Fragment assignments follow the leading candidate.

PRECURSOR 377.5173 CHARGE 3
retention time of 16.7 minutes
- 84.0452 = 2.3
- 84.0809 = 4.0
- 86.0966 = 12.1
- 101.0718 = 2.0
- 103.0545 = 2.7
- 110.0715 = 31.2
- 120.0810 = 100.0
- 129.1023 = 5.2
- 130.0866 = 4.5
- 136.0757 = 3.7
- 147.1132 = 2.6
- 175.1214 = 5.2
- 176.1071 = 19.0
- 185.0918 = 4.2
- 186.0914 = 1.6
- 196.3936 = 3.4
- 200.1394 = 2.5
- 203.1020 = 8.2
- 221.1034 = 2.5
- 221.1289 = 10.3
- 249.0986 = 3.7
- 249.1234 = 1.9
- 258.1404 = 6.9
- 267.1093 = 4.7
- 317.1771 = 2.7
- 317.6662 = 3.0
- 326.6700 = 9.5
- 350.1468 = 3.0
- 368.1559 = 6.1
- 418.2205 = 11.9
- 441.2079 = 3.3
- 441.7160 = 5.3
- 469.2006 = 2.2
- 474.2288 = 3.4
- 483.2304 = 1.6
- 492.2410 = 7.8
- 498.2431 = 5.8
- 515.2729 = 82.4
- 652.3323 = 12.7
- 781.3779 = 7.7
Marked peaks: 175.1214 = y1 +R | 418.2205 = y3 +GW | 515.2729 = y4 +P | 258.1404 = y4++ | 652.3323 = y5 +H | 326.6700 = y5++ | 781.3779 = y6 +E | 441.7160 = y7++ +T | 492.2410 = y8++ +T | 249.1234 = b2 +FT | 498.2431 = y4-NH3 | 483.2304 = y8-H2O++ | 221.1289 = a2 | 185.0918 = TT-H2O internal | 203.1020 = TT internal | 249.0986 = EH-H2O internal | 267.1093 = EH internal | 350.1468 = TEH-H2O internal | 368.1559 = TEH internal | 84.0452 = immonium E-H2O | 110.0715 = immonium H | 120.0810 = immonium F
Best candidate: FTTEHPGWR (prob. 99%)
Mods: none
Chemical formula: C52H71N15O14
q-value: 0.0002
Source protein: Uncharacterized protein (SMACR_05922, A0A8S9A0C2)
Position in protein: 590-598
Protein's organism: Sordaria macrospora
Neutral mass: 1129.530 Da
Peptide ends: one end was not made by the enzyme
Residues whose order the peaks leave open: G7-W8

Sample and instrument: Species: Sordaria macrospora. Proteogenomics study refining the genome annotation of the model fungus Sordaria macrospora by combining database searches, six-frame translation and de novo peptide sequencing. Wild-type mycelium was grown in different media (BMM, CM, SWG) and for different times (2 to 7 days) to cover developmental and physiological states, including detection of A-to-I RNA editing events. Sample details: strain: R19027 (wild type); genotype: wild type; genome: PRJNA391581; material: mycelium; time: 7 days; medium: BMM liquid medium; method: trypsin digestion, pH 8. Protein digestion was performed with trypsin.